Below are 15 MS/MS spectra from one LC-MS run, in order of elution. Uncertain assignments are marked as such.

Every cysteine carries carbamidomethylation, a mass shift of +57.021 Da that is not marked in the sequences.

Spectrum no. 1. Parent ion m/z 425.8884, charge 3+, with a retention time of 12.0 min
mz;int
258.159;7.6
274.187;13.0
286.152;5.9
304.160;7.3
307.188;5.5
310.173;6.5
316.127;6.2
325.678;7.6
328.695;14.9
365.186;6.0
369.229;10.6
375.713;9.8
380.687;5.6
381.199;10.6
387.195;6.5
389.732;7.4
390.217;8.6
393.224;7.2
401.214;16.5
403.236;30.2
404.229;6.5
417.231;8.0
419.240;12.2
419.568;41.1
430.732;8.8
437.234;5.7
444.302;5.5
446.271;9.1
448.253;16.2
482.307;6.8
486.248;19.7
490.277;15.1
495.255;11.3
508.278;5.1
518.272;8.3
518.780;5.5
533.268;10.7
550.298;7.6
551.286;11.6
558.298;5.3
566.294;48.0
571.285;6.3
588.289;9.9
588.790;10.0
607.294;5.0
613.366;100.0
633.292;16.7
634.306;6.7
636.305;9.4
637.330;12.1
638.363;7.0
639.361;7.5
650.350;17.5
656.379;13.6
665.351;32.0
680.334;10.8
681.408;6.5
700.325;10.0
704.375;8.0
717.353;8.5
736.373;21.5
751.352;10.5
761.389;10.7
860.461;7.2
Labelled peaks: 390.217 = y4, 518.272 = y5, 633.292 = y6, 761.389 = y7, 381.199 = y7^2+, 860.461 = y8, 430.732 = y8^2+, 495.255 = y9^2+, 588.289 = y10^2+, 286.152 = b2, 486.248 = y9-H2O^2+, 258.159 = a2, 588.790 = y10^2+ isotope
Rank 1: VWEVKDQASGR via the M+1 peak
Confidence: 99%
Other possibilities: none

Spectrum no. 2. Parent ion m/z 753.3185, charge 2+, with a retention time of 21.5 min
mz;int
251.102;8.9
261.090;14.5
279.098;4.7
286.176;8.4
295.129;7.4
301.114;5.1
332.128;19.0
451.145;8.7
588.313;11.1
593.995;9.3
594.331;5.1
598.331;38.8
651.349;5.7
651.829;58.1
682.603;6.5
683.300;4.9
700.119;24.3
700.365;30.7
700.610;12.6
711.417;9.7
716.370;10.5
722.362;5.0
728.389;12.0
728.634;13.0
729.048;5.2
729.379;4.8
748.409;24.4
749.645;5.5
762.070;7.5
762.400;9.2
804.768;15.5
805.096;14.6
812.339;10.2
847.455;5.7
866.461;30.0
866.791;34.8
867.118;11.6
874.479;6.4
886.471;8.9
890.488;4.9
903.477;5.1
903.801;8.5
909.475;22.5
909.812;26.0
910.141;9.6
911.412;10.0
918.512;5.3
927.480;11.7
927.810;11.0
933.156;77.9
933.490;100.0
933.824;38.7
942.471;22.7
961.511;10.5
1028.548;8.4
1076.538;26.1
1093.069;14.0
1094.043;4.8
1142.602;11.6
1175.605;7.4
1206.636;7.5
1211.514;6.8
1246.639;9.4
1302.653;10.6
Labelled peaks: 295.129 = y2, 683.300 = b6, 812.339 = b7, 911.412 = b8, 1211.514 = b11
Rank 1: SDHTLEEVGQDFE
Confidence: 55%
Other possibilities: none

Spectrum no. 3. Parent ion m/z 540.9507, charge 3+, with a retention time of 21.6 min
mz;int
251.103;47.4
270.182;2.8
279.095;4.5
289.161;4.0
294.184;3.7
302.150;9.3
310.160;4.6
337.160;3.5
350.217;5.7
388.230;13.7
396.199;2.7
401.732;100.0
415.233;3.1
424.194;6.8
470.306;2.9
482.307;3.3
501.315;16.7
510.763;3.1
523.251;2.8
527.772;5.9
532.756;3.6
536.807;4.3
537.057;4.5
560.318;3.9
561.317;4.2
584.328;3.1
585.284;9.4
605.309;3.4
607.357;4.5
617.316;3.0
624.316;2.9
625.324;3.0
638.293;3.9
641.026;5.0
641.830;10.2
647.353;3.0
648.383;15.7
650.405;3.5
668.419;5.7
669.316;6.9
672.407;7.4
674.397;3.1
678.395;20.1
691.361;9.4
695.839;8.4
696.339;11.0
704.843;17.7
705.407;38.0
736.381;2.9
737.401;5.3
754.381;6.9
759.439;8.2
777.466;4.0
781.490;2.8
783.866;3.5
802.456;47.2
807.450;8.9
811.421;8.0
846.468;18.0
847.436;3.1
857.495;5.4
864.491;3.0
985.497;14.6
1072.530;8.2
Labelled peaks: 985.497 = y6, 1072.530 = y7, 605.309 = y8^2+, 669.316 = y10^2+, 704.843 = y11^2+, 754.381 = y12^2+, 527.772 = y7-H2O^2+, 695.839 = y11-H2O^2+, 696.339 = y11-NH3^2+
Rank 1: LVAAGHSPMDLK(bio)R
Confidence: 35%
Other possibilities: none

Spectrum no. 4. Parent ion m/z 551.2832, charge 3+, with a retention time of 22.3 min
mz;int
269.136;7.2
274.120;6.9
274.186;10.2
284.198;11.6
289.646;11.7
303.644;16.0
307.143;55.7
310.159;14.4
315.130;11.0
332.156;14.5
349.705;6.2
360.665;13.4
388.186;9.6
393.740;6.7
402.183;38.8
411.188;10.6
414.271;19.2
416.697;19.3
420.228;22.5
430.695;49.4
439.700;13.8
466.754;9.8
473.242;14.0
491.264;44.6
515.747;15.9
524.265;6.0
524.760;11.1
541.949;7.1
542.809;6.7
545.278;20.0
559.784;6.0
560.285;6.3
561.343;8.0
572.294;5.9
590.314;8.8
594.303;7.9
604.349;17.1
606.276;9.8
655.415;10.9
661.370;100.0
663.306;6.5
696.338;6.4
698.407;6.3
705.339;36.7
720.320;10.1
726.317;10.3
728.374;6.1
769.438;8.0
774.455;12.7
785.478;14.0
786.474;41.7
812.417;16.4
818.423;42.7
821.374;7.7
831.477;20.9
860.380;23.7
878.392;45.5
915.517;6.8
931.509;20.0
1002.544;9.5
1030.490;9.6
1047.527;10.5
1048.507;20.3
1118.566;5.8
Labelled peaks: 307.143 = y2, 420.228 = y3, 491.264 = y4, 604.349 = y5, 661.370 = y6, 774.455 = y7, 831.477 = y8, 606.276 = b4, 303.644 = b4^2+, 663.306 = b5, 332.156 = b5^2+, 720.320 = b6, 360.665 = b6^2+, 821.374 = b7, 411.188 = b7^2+, 878.392 = b8, 439.700 = b8^2+, 1048.507 = b10, 402.183 = b7-H2O^2+, 860.380 = b8-H2O, 430.695 = b8-H2O^2+, 1030.490 = b10-H2O, 515.747 = b10-H2O^2+, 572.294 = b11-H2O^2+, 545.278 = precursor-H2O^3+, 274.120 = internal IC, 284.198 = internal LGL
Rank 1: HGGK(bio)GGTGLGLAICK
Confidence: 90%
Other possibilities: none

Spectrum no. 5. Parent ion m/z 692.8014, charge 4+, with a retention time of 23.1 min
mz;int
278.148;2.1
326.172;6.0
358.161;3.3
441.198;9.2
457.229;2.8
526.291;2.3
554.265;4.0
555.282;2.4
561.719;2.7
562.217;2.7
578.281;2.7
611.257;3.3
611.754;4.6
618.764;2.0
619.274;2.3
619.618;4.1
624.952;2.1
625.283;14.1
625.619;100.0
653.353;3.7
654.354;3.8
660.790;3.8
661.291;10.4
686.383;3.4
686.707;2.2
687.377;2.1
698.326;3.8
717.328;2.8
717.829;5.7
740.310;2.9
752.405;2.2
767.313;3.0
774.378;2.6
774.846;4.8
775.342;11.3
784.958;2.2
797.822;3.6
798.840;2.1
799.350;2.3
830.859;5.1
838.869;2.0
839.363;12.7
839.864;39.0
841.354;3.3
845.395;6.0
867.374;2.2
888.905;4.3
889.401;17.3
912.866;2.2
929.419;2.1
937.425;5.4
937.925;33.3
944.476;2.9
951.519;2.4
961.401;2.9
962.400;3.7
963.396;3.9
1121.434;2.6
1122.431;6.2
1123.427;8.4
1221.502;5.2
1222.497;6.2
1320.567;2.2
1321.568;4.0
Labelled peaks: 774.378 = y6, 889.401 = y7, 618.764 = y10^2+, 740.310 = y13^2+, 797.822 = y14^2+, 912.866 = y16^2+, 962.400 = y17^2+, 698.326 = b6, 845.395 = b7, 944.476 = b8
Rank 1: FQHGEVFVTEDGGETDMDLGHYER
Confidence: 90%
Other possibilities: none

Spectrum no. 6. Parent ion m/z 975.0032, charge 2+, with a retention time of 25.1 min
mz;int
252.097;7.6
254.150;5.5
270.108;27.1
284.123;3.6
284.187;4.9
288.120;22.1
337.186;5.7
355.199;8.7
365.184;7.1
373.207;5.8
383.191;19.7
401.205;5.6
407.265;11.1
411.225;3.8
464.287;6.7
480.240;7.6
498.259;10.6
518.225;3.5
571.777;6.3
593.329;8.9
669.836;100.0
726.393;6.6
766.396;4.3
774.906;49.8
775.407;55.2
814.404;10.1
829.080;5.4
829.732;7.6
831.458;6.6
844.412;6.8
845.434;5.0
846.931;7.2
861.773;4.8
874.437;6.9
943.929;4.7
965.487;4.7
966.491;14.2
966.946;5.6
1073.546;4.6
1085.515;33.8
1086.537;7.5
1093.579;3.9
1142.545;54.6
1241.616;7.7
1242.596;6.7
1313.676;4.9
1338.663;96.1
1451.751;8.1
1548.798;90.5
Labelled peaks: 814.404 = y7, 1085.515 = y10, 1142.545 = y11, 571.777 = y11^2+, 1241.616 = y12, 1338.663 = y13, 669.836 = y13^2+, 1451.751 = y14, 1548.798 = y15, 774.906 = y15^2+, 831.458 = y16^2+, 288.120 = b3, 401.205 = b4, 498.259 = b5, 766.396 = y15-NH3^2+, 270.108 = b3-H2O, 383.191 = b4-H2O, 480.240 = b5-H2O, 593.329 = b6-H2O, 373.207 = a4, 966.491 = precursor-NH3^2+, 254.150 = internal PVG, 407.265 = internal PLPV, 464.287 = internal PLPVG, 775.407 = y15^2+ isotope
Rank 1: EASIPLPVGPSSPVQEGER
Confidence: 90%
Other possibilities: none

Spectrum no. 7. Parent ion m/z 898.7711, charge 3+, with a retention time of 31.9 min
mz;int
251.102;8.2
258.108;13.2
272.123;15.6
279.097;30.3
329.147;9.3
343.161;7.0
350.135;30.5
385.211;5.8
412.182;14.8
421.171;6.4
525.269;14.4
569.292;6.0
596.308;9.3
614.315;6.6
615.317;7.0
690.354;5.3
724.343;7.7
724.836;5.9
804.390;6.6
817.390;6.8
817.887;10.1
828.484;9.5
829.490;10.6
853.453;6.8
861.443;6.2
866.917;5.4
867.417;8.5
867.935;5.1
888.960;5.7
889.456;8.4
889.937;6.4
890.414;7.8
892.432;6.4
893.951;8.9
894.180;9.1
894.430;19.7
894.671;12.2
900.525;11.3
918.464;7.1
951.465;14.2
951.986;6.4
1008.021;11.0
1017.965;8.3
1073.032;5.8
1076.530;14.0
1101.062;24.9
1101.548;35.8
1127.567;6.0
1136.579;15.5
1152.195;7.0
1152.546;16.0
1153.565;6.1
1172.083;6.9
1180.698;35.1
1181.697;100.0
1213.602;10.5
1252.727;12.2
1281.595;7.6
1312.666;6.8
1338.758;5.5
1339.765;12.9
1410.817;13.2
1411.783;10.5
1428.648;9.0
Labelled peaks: 861.443 = y8, 918.464 = y9, 1076.530 = y11, 1213.602 = y12, 1312.666 = y13, 893.951 = y17^2+, 951.465 = y18^2+, 1008.021 = y19^2+, 1101.062 = y21^2+, 1136.579 = y22^2+, 1172.083 = y23^2+, 279.097 = b2, 350.135 = b3, 421.171 = b4, 1127.567 = y22-H2O^2+, 251.102 = a2, 892.432 = precursor-NH3^3+, 258.108 = internal DAA, 329.147 = internal DAAA
Rank 1: YDAAAGELDIDFVVHGTGPATTWASK via the M+2 peak
Confidence: 90%
Other possibilities: none

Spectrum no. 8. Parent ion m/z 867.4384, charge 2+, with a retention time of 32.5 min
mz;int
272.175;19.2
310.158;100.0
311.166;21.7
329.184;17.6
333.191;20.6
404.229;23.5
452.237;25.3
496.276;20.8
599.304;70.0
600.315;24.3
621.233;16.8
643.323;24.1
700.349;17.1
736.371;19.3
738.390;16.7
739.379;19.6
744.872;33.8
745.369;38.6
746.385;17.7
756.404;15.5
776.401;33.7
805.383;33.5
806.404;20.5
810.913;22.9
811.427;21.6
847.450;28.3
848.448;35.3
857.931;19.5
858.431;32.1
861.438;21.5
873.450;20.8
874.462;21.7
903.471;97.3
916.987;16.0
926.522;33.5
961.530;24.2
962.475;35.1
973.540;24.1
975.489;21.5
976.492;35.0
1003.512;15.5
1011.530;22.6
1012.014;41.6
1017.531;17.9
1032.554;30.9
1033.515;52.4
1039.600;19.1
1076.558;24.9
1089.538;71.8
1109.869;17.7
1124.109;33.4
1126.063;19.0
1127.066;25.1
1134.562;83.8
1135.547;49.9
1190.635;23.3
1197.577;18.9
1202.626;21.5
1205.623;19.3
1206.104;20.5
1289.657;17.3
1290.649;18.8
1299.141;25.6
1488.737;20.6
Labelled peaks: 776.401 = y6, 962.475 = y7, 1033.515 = y8, 1134.562 = y9, 1488.737 = y10, 744.872 = y10^2+, 599.304 = b3, 700.349 = b4, 857.931 = precursor-H2O^2+, 745.369 = y10^2+ isotope, 858.431 = precursor-H2O^2+ isotope
Rank 1: MLK(bio)TAWNEWSLK via the M+1 peak
Confidence: 40%
Other possibilities: none

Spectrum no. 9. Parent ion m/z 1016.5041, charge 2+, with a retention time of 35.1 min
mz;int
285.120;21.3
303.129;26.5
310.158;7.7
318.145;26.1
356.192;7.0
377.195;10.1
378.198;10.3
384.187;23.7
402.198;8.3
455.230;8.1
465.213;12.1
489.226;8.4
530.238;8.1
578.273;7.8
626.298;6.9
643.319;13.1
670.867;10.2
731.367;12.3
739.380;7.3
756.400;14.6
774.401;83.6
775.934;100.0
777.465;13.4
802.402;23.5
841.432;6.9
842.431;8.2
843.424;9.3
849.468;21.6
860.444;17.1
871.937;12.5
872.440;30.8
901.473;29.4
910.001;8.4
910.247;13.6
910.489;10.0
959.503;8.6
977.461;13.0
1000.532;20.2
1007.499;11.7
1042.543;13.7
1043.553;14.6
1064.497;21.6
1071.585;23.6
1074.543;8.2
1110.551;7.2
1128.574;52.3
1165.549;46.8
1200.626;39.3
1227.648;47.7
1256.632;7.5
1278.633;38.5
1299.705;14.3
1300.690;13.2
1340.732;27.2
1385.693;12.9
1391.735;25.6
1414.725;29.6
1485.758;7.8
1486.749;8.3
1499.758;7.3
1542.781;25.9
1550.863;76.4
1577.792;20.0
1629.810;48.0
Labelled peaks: 377.195 = y3, 731.367 = y4, 802.402 = y5, 901.473 = y6, 1000.532 = y7, 1071.585 = y8, 1200.626 = y9, 1299.705 = y10, 1414.725 = y11, 1485.758 = y12, 1542.781 = y13, 1629.810 = y14, 303.129 = b3, 402.198 = b4, 489.226 = b5, 285.120 = b3-H2O, 384.187 = b4-H2O, 1007.499 = precursor-NH3^2+, 1486.749 = y12 isotope
Rank 1: SNTVSGADVEAVVAK(bio)MAR via the M+1 peak
Confidence: 90%
Other possibilities: none

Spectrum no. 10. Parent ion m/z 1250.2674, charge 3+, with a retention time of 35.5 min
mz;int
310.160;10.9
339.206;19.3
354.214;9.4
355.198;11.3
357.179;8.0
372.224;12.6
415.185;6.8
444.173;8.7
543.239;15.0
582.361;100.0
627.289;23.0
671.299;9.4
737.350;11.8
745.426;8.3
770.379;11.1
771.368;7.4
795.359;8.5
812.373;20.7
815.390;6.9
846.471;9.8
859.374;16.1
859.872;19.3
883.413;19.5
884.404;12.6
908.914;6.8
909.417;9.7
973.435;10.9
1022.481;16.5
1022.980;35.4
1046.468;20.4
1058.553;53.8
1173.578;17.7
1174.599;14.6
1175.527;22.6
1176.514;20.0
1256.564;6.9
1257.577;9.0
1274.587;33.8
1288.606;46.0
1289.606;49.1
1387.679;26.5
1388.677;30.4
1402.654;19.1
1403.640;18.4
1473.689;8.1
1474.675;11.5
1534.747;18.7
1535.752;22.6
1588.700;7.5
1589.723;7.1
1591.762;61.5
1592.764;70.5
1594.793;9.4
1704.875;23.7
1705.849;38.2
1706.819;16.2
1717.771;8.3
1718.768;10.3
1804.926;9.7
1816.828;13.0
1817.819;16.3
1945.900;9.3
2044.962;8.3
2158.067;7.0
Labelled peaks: 372.224 = y3, 582.361 = y5, 745.426 = y6, 846.471 = y7, 1058.553 = y9, 1173.578 = y10, 1288.606 = y11, 1387.679 = y12, 1534.747 = y13, 1591.762 = y14, 1704.875 = y15, 627.289 = b4, 812.373 = b6, 883.413 = b7, 1046.468 = b8, 1175.527 = b9, 1274.587 = b10, 1402.654 = b11, 1473.689 = b12, 737.350 = b12^2+, 1588.700 = b13, 1717.771 = b14, 859.374 = b14^2+, 1816.828 = b15, 908.914 = b15^2+, 1022.481 = b17^2+, 354.214 = y3-H2O, 355.198 = y3-NH3, 795.359 = b6-NH3, 1256.564 = b10-H2O, 1257.577 = b10-NH3, 339.206 = internal PIQ, 357.179 = internal EVQ, 415.185 = internal ADEV, 444.173 = internal QADE, 859.872 = b14^2+ isotope, 909.417 = b15^2+ isotope, 1022.980 = b17^2+ isotope, 1289.606 = y11 isotope, 1388.677 = y12 isotope, 1535.752 = y13 isotope, 1592.764 = y14 isotope, 1718.768 = b14 isotope, 1817.819 = b15 isotope
Rank 1: SQGK(bio)GQAYEVQADEVQVLGFVDDPDTYPIQPK via the M+1 peak
Confidence: 90%
Other possibilities: none

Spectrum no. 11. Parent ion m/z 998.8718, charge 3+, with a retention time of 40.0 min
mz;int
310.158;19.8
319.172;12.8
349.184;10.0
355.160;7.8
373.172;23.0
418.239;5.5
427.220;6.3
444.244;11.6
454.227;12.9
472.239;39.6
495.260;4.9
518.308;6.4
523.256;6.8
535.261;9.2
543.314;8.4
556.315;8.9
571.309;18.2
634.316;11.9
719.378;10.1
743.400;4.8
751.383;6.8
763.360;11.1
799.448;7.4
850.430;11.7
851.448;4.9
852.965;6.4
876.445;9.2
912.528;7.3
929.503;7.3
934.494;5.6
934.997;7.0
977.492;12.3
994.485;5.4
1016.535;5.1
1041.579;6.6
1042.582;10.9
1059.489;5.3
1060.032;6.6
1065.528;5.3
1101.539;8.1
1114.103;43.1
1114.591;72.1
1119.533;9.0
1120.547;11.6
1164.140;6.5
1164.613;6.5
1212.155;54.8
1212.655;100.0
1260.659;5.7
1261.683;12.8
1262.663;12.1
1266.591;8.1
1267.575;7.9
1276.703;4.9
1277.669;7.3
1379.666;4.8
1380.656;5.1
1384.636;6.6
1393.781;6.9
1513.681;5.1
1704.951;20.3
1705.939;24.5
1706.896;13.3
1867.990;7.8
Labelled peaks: 518.308 = y4, 929.503 = y6, 1042.582 = y7, 1393.781 = y10, 852.965 = y13^2+, 1867.990 = y14, 934.494 = y14^2+, 1114.103 = y17^2+, 1212.155 = y19^2+, 1261.683 = y20^2+, 373.172 = b4, 472.239 = b5, 571.309 = b6, 355.160 = b4-H2O, 454.227 = b5-H2O, 444.244 = a5, 543.314 = a6, 523.256 = internal PVYY, 556.315 = internal PVPVY, 719.378 = internal PVPVYY, 934.997 = y14^2+ isotope, 1212.655 = y19^2+ isotope
Rank 1: SGVEVVPVPVYYPDVTHILGK(bio)PVFR via the M+1 peak
Confidence: 40%
Other possibilities: none

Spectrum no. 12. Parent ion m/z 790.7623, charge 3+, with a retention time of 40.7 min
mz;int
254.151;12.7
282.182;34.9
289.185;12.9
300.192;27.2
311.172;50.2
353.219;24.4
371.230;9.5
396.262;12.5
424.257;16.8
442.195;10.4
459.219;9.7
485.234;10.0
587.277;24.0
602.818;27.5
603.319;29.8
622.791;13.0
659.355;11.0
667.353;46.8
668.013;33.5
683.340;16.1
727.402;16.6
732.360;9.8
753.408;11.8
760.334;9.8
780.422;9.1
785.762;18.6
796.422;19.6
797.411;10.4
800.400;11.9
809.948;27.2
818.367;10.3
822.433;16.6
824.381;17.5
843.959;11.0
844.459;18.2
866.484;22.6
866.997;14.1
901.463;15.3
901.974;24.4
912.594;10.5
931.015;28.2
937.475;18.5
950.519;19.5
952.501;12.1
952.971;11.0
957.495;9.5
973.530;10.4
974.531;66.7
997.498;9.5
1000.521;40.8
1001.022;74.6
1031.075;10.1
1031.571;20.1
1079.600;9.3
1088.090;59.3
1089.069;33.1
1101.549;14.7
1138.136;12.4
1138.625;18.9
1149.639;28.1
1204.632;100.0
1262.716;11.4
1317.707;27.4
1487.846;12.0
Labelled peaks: 824.381 = y5, 937.475 = y6, 1204.632 = y9, 602.818 = y9^2+, 1317.707 = y10, 659.355 = y10^2+, 843.959 = y15^2+, 901.463 = y16^2+, 1000.521 = y18^2+, 300.192 = b3, 371.230 = b4, 282.182 = b3-H2O, 353.219 = b4-H2O, 442.195 = internal PTN(deam)GA, 603.319 = y9^2+ isotope, 844.459 = y15^2+ isotope, 1001.022 = y18^2+ isotope
Rank 1: VVTAPTN(deam)GAAGIIPAVLHYYWR
Confidence: 90%
Other possibilities: none

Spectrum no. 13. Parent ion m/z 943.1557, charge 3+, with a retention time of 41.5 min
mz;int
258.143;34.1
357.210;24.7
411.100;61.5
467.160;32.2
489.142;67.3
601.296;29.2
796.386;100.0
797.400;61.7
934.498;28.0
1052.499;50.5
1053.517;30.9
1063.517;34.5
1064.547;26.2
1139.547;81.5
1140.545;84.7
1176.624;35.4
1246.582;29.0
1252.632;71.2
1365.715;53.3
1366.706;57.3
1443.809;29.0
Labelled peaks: 796.386 = y6, 1052.499 = y9, 1139.547 = y10, 1252.632 = y11, 1365.715 = y12, 1064.547 = y19^2+, 601.296 = b7, 1063.517 = b11, 1176.624 = b12, 258.143 = internal LSG, 1140.545 = y10 isotope
Rank 1: QAGVSGTPAFFINGILLSGAQPFEEFK via the M+2 peak
Confidence: 75%
Other possibilities: QAGVSGTPAFFIN(deam)GILLSGAQPFEEFK via the M+1 peak (10%)

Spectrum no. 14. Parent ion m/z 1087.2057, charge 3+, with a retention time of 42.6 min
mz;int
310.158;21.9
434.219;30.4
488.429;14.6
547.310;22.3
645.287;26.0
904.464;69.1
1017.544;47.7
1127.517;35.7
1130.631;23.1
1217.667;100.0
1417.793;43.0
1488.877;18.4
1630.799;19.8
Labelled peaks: 547.310 = y5, 904.464 = y8, 1017.544 = y9, 1130.631 = y10, 1217.667 = y11, 1417.793 = y13, 645.287 = b6, 1127.517 = b8
Rank 1: ANETQTQK(bio)STGVANDASLSLLDEILSEAK
Confidence: 40%
Other possibilities: none

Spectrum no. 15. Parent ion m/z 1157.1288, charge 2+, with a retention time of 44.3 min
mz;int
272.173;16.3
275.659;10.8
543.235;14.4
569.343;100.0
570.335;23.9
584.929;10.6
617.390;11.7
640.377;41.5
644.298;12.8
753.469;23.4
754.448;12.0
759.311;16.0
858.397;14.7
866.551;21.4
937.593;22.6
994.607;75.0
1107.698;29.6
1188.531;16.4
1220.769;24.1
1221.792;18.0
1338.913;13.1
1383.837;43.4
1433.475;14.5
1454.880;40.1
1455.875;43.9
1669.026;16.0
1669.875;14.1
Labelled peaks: 272.173 = y2, 569.343 = y5, 640.377 = y6, 753.469 = y7, 866.551 = y8, 937.593 = y9, 994.607 = y10, 1107.698 = y11, 1220.769 = y12, 1383.837 = y13, 1454.880 = y14, 644.298 = b7, 759.311 = b8, 858.397 = b9, 1455.875 = y14 isotope
Rank 1: ADLSDAADVAYLLGALLAPVTPR via the M+1 peak
Confidence: 99%
Other possibilities: none

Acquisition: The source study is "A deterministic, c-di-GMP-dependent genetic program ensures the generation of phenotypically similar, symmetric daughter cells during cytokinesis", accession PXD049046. The biological material was derived from Myxococcus xanthus. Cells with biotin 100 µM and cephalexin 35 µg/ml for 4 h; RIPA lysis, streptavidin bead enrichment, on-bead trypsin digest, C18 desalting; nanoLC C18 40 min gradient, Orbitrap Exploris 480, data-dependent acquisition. Sample details: material: cells; treatment: biotin 100 µM and cephalexin 35 µg/ml; time: 4 h; medium: 1% CTT liquid medium; extract: streptavidin enrichment of biotinylated proteins, on-bead tryptic digest. Cleaved with trypsin. For these measurements the instrument was Orbitrap Exploris 480 and fragmentation was done by HCD.